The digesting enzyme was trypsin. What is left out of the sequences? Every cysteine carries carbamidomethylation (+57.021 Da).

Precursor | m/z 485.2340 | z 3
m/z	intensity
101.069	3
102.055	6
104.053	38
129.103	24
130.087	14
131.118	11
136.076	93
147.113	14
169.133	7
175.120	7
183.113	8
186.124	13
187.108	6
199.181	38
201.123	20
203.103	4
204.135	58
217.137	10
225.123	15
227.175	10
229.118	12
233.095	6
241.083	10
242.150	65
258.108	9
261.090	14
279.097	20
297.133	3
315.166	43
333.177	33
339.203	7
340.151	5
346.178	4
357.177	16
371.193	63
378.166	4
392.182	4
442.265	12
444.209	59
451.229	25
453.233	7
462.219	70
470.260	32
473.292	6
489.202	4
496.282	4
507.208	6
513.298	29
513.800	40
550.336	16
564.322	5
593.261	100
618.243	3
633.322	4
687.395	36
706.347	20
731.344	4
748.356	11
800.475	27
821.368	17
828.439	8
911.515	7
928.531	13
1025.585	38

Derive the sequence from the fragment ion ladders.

Converting the precursor at m/z 485.2340 (3+) to neutral mass gives 1452.680 Da.

y ladder from the C-terminus, baseline water + proton = 19.018:
y1 147.113: +128.095 = K
y2 204.135: +57.022 = G
y3 333.177: +129.042 = E
y4 462.219: +129.042 = E
y5 593.261: +131.042 = M
y6 706.347: +113.086 = L/I
y7 821.368: +115.021 = D
From: last y ion; to: whole peptide (MH+); difference: 632.32 = a gap, not read here

The b series goes from the N-terminus, and its starting value is a proton (1.007):
b2 242.150: +241.143 = possibly L/I + Q
b3 371.193: +129.043 = E
b4 470.260: +99.067 = V
b5 633.322: +163.062 = Y
b6 748.356: +115.034 = D

Sequence with mass gaps: {241.143}EVYDLMEEGK. Each L may be isoleucine.

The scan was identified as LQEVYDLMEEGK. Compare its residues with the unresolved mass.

LQ weighs 241.143, for the gap of 241.143.
Peptide mass: 1452.681 Da (calculated).

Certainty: very strong, 99%
Peak assignments: y1+ 147.113, y2+ 204.135, y3+ 333.177, y4+ 462.219, y5+ 593.261, y5++ 297.133, y6+ 706.347, y7+ 821.368, b2+ 242.150, b3+ 371.193, b4+ 470.260, b5+ 633.322, b6+ 748.356, y1-H2O+ 129.103, y1-NH3+ 130.087, y2-H2O+ 186.124, y2-NH3+ 187.108, y3-H2O+ 315.166, y4-H2O+ 444.209, b2-NH3+ 225.123, b4-NH3+ 453.233, a4+ 442.265, int. EV-CO 201.123, int. EV 229.118, int. ME-CO 233.095, int. QE 258.108, int. ME 261.090, int. YD 279.097, int. QEV 357.177, int. VYD 378.166, int. EVY 392.182, int. DLME 489.202, int. EVYD 507.208, immonium Q 101.069, immonium E 102.055, immonium M 104.053, immonium Y 136.076
Further peaks fit a co-eluting peptide: ILTTPQLHYLVR [z=3] - y1+ 175.120, b2+ 227.175, y4+ 550.336, y5+ 687.395, y6+ 800.475, y7+ 928.531, y8+ 1025.585